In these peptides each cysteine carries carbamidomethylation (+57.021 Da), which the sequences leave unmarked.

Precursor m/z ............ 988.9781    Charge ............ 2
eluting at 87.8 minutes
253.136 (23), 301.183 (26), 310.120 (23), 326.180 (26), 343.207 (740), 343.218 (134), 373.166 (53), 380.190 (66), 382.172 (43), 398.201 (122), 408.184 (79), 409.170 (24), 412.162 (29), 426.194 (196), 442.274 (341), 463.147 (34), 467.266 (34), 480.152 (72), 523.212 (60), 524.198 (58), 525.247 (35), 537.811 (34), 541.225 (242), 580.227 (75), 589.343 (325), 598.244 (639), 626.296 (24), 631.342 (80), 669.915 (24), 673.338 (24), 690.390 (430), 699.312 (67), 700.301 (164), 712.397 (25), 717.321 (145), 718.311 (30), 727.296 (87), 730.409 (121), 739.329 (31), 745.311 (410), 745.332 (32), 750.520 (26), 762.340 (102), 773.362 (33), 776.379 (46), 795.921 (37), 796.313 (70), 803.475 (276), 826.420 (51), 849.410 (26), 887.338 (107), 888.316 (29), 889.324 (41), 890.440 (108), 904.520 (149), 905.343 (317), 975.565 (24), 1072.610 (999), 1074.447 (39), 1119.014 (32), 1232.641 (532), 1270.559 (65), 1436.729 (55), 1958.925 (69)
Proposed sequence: [-17.0265]-QNTVDGFCPATLTFVPAR
Probability correct: 0.99
Other contenders: -
Modified residues: cyclisation to pyroglutamate on the N-terminus
Chemical formula: C88H133N23O27S
Monoisotopic mass: 1975.9462 Da
Intensity explained: 78%
Cleavages seen: 12 of 17
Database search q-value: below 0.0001
Neutral mass: 1975.942 Da
Order not shown by the fragments: Q1-V4, P16-R18
Ions assigned: 343.21 y3+ | 442.27 y4+ | 589.34 y5+ | 690.39 y6+ | 803.48 y7+ | 904.52 y8+ | 975.57 y9+ | 1072.61 y10+ | 1232.64 y11+ | 1436.73 y13+ | 776.38 y14++ | 426.19 b4+ | 541.23 b5+ | 598.24 b6+ | 745.31 b7+ | 905.34 b8+ | 326.18 y3-NH3+ | 408.18 b4-H2O+ | 409.17 b4-NH3+ | 523.21 b5-H2O+ | 524.20 b5-NH3+ | 727.30 b7-H2O+ | 887.34 b8-H2O+ | 888.32 b8-NH3+ | 398.20 a4+ | 717.32 a7+ | 480.15 DGFC internal | 631.34 PATLTF internal

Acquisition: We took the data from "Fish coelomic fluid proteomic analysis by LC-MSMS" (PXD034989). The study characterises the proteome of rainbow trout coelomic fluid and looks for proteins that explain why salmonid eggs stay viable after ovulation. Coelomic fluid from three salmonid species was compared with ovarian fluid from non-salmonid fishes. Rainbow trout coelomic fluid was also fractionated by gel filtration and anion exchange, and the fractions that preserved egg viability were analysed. Digested with trypsin. Data were collected on timsTOF Pro.